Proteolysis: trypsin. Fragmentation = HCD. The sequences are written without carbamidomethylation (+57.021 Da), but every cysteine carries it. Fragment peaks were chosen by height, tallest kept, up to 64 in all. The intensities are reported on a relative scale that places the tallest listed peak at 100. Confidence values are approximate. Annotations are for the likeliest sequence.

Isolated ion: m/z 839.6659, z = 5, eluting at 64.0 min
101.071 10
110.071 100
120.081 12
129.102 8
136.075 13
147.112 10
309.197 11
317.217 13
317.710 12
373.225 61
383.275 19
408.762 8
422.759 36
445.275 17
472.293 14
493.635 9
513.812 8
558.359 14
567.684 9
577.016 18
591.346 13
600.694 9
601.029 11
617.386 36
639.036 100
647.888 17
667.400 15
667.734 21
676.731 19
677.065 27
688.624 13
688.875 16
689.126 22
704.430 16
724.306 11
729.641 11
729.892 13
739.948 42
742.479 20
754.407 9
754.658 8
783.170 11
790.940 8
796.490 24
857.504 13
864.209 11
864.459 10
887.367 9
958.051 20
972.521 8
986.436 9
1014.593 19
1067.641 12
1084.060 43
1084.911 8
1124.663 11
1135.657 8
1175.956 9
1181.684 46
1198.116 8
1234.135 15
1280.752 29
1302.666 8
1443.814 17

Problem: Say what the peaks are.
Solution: y1+ = 147.112; y3+ = 317.217; y4+ = 445.275; y5+ = 558.359; y7+ = 742.479; y8+ = 857.504; y10+ = 1067.641; y11+ = 1124.663; y13+ = 1280.752; y14+ = 1443.814; y15++ = 790.940; y20++ = 1084.060; y22++ = 1198.116; b3+ = 383.275; b5+ = 617.386; b5++ = 309.197; b6++ = 373.225; b7++ = 422.759; b8++ = 472.293; b10+ = 1181.684; b10++ = 591.346; b11++ = 647.888; b12++ = 704.430; b13++ = 739.948; b13+++ = 493.635; b14++ = 796.490; b15+++ = 577.016; b16+++ = 600.694; b17++ = 958.051; b17+++ = 639.036; b18++ = 1014.593; b18+++ = 676.731; y1-H2O+ = 129.102; b9-H2O++ = 513.812; internal PETCVH = 724.306; imm(Q) = 101.071; imm(H) = 110.071; imm(Y) = 136.075; b16+++ M+1 = 601.029; b18+++ M+1 = 677.065

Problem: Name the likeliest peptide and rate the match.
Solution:
#1 RLIPHQVVTHLLALHADIPETCVHYVGGPLDALIQGLK (99%)